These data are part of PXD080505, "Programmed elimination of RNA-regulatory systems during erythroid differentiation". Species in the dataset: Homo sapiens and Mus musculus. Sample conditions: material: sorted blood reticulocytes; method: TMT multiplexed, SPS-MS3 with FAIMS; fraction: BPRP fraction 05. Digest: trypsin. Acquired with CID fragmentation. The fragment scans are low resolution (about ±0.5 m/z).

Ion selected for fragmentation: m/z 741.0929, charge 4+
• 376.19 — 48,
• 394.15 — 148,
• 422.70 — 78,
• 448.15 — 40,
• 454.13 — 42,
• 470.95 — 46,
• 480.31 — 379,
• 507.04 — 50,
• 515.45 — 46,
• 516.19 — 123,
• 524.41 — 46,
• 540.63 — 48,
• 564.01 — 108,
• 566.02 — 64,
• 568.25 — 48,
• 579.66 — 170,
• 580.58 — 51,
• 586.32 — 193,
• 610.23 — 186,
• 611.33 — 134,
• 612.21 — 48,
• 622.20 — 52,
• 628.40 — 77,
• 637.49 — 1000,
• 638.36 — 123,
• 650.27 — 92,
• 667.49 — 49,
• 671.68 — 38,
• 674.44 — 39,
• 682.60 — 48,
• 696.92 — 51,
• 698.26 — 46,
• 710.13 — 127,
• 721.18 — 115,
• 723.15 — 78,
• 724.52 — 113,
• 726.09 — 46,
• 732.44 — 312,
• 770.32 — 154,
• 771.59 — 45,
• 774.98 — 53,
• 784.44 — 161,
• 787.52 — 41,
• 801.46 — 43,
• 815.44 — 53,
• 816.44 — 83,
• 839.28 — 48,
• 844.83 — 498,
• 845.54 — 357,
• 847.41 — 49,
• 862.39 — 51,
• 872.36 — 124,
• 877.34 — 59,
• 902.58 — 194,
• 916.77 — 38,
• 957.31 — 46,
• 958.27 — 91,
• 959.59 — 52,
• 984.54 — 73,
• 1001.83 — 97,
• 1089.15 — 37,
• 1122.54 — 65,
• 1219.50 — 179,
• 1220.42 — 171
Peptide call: [+229.1629]-FIC[+57.0215]HGDAQDPVC[+57.0215]LPC[+57.0215]DHVYC[+57.0215]LR
Match confidence: 0.99
Mods: a TMT 6/10/11-plex tag on the N-terminus, carbamidomethylation on C3, carbamidomethylation on C12, carbamidomethylation on C15 and carbamidomethylation on C20; Share of listed intensity explained: 57%; Bond coverage: 14 of 21; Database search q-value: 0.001; From protein: E3 ubiquitin-protein ligase RNF213 (Rnf213, E9Q555); Position in protein: 3948-3969; Observed mass: 2960.342 Da; Termini: one end was not made by the enzyme; Stretches of unproven order: F1-C3, P10-C12, C15-D16, C20-R22
Explained peaks: 448.15 = y3; 710.13 = y5; 847.41 = y6; 1122.54 = y8; 1219.50 = y9; 610.23 = y9 2+; 844.83 = y13 2+; 564.01 = y13 3+; 902.58 = y14 2+; 1001.83 = y16 2+; 650.27 = b3; 394.15 = b4 2+; 422.70 = b5 2+; 959.59 = b6; 480.31 = b6 2+; 516.19 = b7 2+; 579.66 = b8 2+; 637.49 = b9 2+; 815.44 = b12 2+; 872.36 = b13 2+; 784.44 = b18 3+; 816.44 = a5; 1220.42 = y9 isotope